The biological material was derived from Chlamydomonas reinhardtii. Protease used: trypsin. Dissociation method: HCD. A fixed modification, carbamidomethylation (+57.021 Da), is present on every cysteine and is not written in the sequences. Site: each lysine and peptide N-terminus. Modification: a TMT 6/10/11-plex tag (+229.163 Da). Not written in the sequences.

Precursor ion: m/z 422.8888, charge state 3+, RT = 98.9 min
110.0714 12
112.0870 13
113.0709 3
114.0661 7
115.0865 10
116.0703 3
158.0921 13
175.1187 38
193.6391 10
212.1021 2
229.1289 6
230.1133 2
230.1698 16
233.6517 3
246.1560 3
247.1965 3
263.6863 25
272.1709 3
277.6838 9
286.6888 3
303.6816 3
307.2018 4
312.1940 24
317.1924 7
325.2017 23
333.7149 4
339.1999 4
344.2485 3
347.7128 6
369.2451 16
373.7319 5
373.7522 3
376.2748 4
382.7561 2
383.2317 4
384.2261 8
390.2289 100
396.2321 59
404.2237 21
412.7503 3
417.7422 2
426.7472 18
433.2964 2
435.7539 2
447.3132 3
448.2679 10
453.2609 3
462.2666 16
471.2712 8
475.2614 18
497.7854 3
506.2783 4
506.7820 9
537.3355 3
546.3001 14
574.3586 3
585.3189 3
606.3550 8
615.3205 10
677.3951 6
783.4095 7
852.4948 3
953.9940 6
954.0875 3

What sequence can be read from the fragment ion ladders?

The uncharged mass of the precursor at m/z 422.8888 (3+) is 1265.645 Da.

y ions in order from the C-terminus, measured from water plus a proton (19.018):
y1 175.1187: +156.1009 = R
y2 246.1560: +71.0373 = A
y3 317.1924: +71.0364 = A
y4 404.2237: +87.0313 = S
y5 475.2614: +71.0377 = A
y6 546.3001: +71.0387 = A
Step from the final y ion to the whole peptide (MH+): 720.35 = a gap that this step does not resolve

Sequence with mass gaps: <gap 720.35>AASAAR.

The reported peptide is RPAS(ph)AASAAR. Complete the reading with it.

(tmt)-RPAS(ph) accounts for the 720.35 gap (calc. 720.352).
Calculated mass 1265.644 Da; observed 1265.645 Da.

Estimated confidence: near certain
Peak identities: precursor-98(3+) 390.23; y1 175.12; b4-98(2+) 312.19; y4 404.22; y5 475.26; b7-98(2+) 426.75; b8-98(2+) 462.27; tag ion 230.17; y6 546.30; imm. R-17 112.09; y1-17 158.09; y7-98 615.32; b1(2+) 193.64; b3(2+) 277.68; y9-98 783.41; y3 317.19; y2-17 229.13; b5-98(2+) 347.71; b6-98(2+) 383.23; b3-17 537.34; b9-98(2+) 497.79; b2-17(2+) 233.65; y2 246.16; b7-98 852.49; int. AAS 230.11; int. AAS-18 212.10